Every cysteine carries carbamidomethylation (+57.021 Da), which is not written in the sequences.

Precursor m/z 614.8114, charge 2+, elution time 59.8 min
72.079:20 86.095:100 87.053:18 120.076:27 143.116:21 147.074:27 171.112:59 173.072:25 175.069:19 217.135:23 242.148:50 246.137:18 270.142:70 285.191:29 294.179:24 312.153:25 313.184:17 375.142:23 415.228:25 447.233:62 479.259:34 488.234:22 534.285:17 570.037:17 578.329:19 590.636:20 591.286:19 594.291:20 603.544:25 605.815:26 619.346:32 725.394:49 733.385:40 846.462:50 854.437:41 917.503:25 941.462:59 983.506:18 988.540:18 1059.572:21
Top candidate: SSISEFVFANK (very high, 99%)
Mods: none; Chemical formula: C56H85N13O18; Mass error: -4.3 ppm; Matched intensity: 37%; Bonds covered: 6 of 10; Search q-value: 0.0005; Order not shown by the fragments: F8-K11
Matched peaks:
72.079 immonium V
86.095 immonium L/I
147.074 a2
175.069 b2
270.142 b3-H2O
479.259 y4
578.329 y5
605.815 precursor-H2O++
725.394 y6
854.437 y7
941.462 y8
Another precursor seems to contribute: VAAAALNPIDFK (2+, m/z 615.35): b2 171.112, b3 242.148, y2 294.179, b4 313.184, y5 619.346, y6 733.385, y7 846.462, y8 917.503, y9 988.540, y10 1059.572

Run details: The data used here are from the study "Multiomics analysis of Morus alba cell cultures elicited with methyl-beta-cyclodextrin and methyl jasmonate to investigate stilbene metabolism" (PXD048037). Source organism: Morus alba. Lyophilized cells washed, phenol protein extraction, methanol/ammonium acetate precipitation, trypsin digestion, C18 cleanup; Agilent 1290 UHPLC with AdvanceBio Peptide mapping column, 3-40% ACN gradient, 6550 iFunnel Q-TOF, Auto MS/MS top 20, label-free. Sample conditions: material: suspension culture cells; extract: total protein, phenol extraction, tryptic digest. The enzyme used for digestion was trypsin. Instrument: 6550 iFunnel Q-TOF LC/MS (fragmentation by CID).